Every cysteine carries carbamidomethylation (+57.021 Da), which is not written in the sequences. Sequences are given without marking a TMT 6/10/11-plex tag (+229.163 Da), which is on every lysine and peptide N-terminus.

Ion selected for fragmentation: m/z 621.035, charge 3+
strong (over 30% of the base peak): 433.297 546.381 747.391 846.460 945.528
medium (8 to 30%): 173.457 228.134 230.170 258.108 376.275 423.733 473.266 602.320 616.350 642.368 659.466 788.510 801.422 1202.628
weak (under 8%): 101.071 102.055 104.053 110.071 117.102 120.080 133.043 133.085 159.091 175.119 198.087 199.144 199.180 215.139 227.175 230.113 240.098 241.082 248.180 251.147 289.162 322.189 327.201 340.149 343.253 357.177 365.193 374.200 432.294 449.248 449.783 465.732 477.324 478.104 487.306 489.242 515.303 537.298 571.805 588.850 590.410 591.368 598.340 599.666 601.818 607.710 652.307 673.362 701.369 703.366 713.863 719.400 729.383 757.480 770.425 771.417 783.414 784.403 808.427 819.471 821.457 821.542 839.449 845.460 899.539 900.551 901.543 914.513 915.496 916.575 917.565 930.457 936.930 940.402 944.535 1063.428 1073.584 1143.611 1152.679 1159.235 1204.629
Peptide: N[Deamidated]GLTMVVQELLGK
How sure: secure
PTMs: deamidation on N1
Molecular formula: C77[13C]8H147N17[15N]2O24S
Calculated monoisotopic mass: 1860.0796 Da
Matched intensity: 65%
Bond coverage: 10 of 12
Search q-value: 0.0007
From protein: Serine/threonine-protein phosphatase 6 regulatory ankyrin repeat subunit A (ANKRD28, O15084)
Species: Homo sapiens
Stretches of unproven order: N1-L3
Assignments:
m/z 101.071: imm Q
m/z 102.055: imm E
m/z 104.053: imm M
m/z 199.144: VV internal
m/z 199.180: LL-CO internal
m/z 215.139: LT internal
m/z 227.175: LL internal
m/z 228.134: VQ internal
m/z 230.113: QE-CO internal
m/z 230.170: intact tag
m/z 240.098: QE-H2O internal
m/z 258.108: QE internal
m/z 327.201: VVQ internal
m/z 357.177: VQE internal
m/z 376.275: y1
m/z 433.297: y2
m/z 449.783: y6-H2O²⁺
m/z 487.306: a3
m/z 515.303: b3
m/z 546.381: y3
m/z 598.340: b4-H2O
m/z 616.350: b4
m/z 659.466: y4
m/z 719.400: a5
m/z 729.383: b5-H2O
m/z 747.391: b5
m/z 788.510: y5
m/z 846.460: b6
m/z 899.539: y6-NH3
m/z 916.575: y6
m/z 945.528: b7
m/z 1073.584: b8
m/z 1202.628: b9

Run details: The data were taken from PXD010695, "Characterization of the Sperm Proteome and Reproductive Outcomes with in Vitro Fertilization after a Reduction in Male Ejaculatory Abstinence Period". The specimen is from Homo sapiens. Sample details: material: sperm from semen; clinical group: normal. Protein digestion was performed with trypsin. Instrument = Orbitrap Fusion; fragmentation = HCD.